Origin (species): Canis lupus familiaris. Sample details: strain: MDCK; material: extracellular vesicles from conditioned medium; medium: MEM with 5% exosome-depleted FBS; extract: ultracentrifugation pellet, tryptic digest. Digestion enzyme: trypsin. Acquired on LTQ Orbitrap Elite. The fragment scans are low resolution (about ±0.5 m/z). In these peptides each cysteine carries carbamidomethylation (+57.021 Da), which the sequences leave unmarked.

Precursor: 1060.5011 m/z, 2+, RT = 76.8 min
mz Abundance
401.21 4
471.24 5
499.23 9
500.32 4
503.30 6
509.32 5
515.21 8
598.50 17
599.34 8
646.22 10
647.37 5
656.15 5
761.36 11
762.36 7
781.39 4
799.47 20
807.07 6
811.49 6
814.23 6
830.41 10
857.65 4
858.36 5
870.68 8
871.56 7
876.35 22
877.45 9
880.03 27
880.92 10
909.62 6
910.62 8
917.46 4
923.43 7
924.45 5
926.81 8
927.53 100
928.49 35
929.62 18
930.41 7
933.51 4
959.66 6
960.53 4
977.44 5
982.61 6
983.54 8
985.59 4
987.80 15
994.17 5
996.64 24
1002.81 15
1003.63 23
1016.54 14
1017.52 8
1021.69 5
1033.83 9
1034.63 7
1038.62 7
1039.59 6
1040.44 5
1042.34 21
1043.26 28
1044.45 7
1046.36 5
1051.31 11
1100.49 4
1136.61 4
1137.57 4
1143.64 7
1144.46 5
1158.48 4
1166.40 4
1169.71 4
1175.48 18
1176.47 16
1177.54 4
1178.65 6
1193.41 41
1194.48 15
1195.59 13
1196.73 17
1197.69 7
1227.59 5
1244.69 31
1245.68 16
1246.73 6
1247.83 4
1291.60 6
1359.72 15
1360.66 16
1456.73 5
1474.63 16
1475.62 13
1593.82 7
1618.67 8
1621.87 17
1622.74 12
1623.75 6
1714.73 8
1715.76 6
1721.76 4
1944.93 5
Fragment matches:
927.53 y8
1193.41 b10
928.49 y8 M+1
1244.69 y11
880.03 y15(2+)
876.35 b7
1175.48 b10-18
1621.87 y14
1474.63 y13
1176.47 b10-18 M+1
1245.68 y11 M+1
1194.48 b10 M+1
1359.72 y12
1475.62 y13 M+1
1622.74 y14 M+1
1051.31 p-18(2+)
761.36 b6
830.41 y7
646.22 b5
499.23 b4
877.45 b7 M+1
1143.64 y10
1038.62 y9-18
503.30 y4
811.49 y14(2+)
1456.73 y13-18
1046.36 b9-18
1227.59 y11-17
977.44 b8
1144.46 y10 M+1
858.36 b7-18
471.24 a4
Top hit: DFVHFDDTSEPPTETVRK
Certainty: secure, 99%
Chemical formula: C93H138N24O33; Error: +0.9 ppm; Matched intensity: 48%; Source protein: Alpha-2-macroglobulin (A2M, Q7SIH1); Protein's organism: Bos taurus